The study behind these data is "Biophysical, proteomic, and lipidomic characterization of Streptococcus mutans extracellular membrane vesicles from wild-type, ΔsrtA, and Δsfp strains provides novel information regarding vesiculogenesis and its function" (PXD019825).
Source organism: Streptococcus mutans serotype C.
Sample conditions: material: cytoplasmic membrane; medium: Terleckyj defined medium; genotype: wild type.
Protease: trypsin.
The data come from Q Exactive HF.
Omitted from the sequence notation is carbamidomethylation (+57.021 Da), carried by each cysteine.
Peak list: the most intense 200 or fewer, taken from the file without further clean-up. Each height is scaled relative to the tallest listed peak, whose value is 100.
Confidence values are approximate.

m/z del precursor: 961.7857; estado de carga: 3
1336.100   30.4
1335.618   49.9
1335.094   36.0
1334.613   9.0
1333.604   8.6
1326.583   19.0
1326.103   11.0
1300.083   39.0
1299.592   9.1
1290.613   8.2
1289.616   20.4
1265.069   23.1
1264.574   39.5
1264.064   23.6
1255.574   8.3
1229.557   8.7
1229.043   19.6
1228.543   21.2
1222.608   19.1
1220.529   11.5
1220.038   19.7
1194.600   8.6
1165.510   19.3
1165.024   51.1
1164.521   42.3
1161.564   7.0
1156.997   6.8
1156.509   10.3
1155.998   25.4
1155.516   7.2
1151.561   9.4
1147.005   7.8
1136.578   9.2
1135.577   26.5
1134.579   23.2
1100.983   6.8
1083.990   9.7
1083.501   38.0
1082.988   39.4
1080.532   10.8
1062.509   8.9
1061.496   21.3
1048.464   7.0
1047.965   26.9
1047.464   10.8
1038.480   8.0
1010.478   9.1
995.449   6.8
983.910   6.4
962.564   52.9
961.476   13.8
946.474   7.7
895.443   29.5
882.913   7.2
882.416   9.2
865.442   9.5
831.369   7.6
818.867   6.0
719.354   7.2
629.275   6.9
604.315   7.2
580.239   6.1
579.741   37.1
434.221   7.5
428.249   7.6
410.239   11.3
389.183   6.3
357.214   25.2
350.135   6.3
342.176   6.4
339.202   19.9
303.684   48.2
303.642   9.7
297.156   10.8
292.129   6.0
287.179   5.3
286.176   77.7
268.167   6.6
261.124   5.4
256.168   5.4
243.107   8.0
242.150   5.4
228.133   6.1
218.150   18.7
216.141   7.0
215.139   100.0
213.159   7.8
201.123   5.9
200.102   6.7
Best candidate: TIAAAQYASGADVIYQAAGGTGAGVFSEAK, carrying a calcium ion in place of two protons (+37.947 Da) at an undetermined site
Est. probability: 0.40
Other contenders: none close
Observed mass: 2882.335 Da
Fragment annotation:
200.10 AQ internal
201.12 y(2)-17
213.16 VI internal
215.14 b(2)
216.14 b(2) M+1
218.15 y(2)
228.13 AGV internal
268.17 b(3)-18
286.18 b(3)
287.18 b(3) M+1
292.13 QY internal
339.20 b(4)-18
342.18 AAAQ internal
357.21 b(4)
410.24 b(5)-18
428.25 b(5)
434.22 y(4)
865.44 y(9)
995.45 y(21)-17^2
1038.48 y(22)-18^2
1047.46 y(22)^2
1047.97 y(22)^2 M+1
1048.46 y(22)^2 M+2
1080.53 y(12)
1082.99 y(23)^2
1151.56 y(13)
1155.52 y(24)-18^2
1156.00 y(24)-17^2
1156.51 y(24)-17^2 M+1
1164.52 y(24)^2
1165.02 y(24)^2 M+1
1220.04 y(25)-17^2
1220.53 y(25)-17^2 M+1
1222.61 y(14)
1228.54 y(25)^2
1229.04 y(25)^2 M+1
1255.57 y(26)-17^2
1264.06 y(26)^2
1264.57 y(26)^2 M+1
1265.07 y(26)^2 M+2
1299.59 y(27)^2
1326.10 y(28)-18^2
1326.58 y(28)-17^2
1335.09 y(28)^2